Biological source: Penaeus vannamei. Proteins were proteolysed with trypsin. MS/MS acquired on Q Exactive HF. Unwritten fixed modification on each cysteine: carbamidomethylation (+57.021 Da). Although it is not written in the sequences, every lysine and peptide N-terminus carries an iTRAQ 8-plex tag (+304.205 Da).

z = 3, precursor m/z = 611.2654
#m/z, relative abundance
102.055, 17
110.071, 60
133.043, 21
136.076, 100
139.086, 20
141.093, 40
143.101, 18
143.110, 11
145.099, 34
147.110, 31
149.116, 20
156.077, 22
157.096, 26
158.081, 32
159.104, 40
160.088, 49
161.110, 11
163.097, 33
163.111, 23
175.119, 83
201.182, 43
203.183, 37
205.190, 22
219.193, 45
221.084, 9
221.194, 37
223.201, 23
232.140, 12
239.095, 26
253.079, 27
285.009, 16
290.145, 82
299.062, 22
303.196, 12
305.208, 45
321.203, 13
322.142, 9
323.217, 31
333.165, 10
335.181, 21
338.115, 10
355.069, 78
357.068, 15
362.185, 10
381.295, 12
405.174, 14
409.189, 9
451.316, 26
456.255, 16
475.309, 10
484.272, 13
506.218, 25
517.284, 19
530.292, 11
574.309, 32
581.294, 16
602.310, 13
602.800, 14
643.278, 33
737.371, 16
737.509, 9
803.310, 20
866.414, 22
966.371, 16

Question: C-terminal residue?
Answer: Residue: arginine (R).

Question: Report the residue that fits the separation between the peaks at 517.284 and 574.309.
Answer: A gap of 57.025 fits glycine (G), residue mass 57.021.

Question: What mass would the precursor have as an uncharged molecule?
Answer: By the relation M = (m/z − 1.00728) × 3, M is 1830.774 Da.

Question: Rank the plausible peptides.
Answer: PDGYEYCHTDDR
Estimated confidence: 0.99

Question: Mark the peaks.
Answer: 136.076 = immonium Y; 175.119 = y1; 290.145 = y2; 110.071 = immonium H; 643.278 = y5; 574.309 = b3; 506.218 = y4; 866.414 = b5; 133.043 = immonium C(cam); 803.310 = y6; 517.284 = b2; 102.055 = immonium E; 737.371 = b4; 966.371 = y7; 405.174 = y3; 322.142 = y5^2

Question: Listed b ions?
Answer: b2, b3, b4 and b5.